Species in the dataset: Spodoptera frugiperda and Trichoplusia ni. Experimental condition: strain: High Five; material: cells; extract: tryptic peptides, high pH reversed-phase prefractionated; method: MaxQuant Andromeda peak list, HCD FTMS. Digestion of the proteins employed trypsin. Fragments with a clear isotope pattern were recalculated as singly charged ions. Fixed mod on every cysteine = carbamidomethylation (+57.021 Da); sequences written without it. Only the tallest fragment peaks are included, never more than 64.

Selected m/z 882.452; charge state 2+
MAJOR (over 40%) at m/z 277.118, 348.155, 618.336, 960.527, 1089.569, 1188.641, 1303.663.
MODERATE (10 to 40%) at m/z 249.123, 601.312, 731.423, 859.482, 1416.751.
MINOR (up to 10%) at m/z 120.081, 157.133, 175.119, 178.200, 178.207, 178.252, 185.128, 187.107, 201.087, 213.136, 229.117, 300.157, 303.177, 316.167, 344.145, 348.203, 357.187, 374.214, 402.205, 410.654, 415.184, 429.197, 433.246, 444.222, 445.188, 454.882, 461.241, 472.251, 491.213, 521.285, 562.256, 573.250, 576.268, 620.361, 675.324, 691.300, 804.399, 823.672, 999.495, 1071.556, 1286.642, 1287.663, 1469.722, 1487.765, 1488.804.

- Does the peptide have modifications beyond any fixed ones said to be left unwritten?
  No, none to report.

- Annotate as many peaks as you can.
  175.119: y1 +R | 303.177: y2 +Q | 374.214: y3 +A | 521.285: y4 +F | 618.336: y5 +P | 731.423: y6 +I | 859.482: y7 +Q | 960.527: y8 +T | 1089.569: y9 +E | 1188.641: y10 +V | 1303.663: y11 +D | 1416.751: y12 +I | 277.118: b2 +FE | 348.155: b3 +A | 461.241: b4 +I | 576.268: b5 +D | 357.187: y3-NH3 | 601.312: y5-NH3 | 472.251: y8-NH3(2+) | 1071.556: y9-H2O | 1286.642: y11-NH3 | 249.123: a2 | 433.246: a4 | 157.133: int. AI-CO | 185.128: int. AI | 201.087: int. EA | 229.117: int. ID | 300.157: int. AID | 316.167: int. PFA | 344.145: int. DVE | 429.197: int. EAID | 444.222: int. PFAQ | 120.081: imm. F

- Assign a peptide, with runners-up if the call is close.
  FEAIDVETQIPFAQR
How sure: very strong, 99%
Runners-up: none in contention

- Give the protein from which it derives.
  LOW QUALITY PROTEIN: tetratricopeptide repeat protein 5-like (LOC113506402, A0A7E5WXN0, Trichoplusia ni), residues 64 to 78; it is shared, with other genes numbering 1.

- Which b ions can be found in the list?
  b2, b3, b4 and b5.

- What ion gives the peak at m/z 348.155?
  m/z 348.155 is b3: the first 3 residues (FEA), charge 1+.